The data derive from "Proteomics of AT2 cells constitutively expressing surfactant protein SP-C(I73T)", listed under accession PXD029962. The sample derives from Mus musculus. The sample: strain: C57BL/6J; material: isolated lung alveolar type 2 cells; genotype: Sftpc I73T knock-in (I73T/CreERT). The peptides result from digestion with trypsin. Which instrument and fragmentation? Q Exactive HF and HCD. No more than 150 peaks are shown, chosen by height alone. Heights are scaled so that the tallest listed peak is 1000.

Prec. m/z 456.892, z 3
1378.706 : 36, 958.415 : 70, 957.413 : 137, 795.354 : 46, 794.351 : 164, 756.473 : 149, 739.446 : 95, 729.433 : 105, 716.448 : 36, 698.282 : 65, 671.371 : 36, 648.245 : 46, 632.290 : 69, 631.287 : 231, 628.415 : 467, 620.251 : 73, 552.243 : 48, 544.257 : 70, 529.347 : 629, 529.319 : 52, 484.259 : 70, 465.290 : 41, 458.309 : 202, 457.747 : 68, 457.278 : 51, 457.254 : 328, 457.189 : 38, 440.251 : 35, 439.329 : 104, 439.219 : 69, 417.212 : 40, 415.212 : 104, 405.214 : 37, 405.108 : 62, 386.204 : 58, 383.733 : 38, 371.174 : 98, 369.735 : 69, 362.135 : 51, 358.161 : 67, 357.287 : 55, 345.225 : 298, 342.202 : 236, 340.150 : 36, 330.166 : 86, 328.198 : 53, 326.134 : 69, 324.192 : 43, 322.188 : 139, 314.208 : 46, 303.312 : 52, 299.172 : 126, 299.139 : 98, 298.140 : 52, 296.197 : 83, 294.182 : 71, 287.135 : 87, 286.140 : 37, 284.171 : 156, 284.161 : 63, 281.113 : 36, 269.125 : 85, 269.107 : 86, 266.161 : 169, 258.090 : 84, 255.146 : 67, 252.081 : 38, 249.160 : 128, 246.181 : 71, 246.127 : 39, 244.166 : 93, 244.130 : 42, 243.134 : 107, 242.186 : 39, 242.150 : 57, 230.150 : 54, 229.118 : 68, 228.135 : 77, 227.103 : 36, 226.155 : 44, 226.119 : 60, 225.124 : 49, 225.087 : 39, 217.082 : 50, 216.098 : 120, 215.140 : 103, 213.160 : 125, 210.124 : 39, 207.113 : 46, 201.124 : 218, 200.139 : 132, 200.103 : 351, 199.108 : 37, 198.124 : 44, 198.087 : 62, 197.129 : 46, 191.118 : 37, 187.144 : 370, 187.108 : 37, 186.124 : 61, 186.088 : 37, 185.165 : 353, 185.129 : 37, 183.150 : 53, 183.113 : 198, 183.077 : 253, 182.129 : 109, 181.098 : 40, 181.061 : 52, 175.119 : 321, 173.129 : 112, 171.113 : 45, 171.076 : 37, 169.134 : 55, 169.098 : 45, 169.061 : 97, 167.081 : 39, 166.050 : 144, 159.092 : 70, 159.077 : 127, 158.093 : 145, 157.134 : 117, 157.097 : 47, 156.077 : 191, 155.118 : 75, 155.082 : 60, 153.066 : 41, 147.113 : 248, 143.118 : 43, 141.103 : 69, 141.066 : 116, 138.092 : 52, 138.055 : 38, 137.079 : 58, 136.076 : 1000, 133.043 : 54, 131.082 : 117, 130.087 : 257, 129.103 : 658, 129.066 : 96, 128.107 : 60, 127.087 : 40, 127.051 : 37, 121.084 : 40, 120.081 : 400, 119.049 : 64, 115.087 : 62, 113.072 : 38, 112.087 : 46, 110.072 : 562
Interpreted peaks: {"110.072": "immonium H", "129.103": "y1-H2O", "130.087": "y1-NH3", "136.076": "immonium Y", "137.079": "immonium Y 13C", "147.113": "y1", "183.077": "b2-NH3", "200.103": "b2", "266.161": "y2-H2O", "284.171": "y2", "299.172": "b3", "415.212": "y3", "544.257": "y4", "631.287": "y5", "632.290": "y5 13C", "794.351": "y6", "795.354": "y6 13C", "957.413": "y7", "958.415": "y7 13C"}
Candidate sequences:
- AQVIYYSEMHK	99%
Mods: none; Formula: C62H93N15O18S; Explained intensity: 28%; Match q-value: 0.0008; Organism: Mus musculus; Order taken from the database: A1-Q2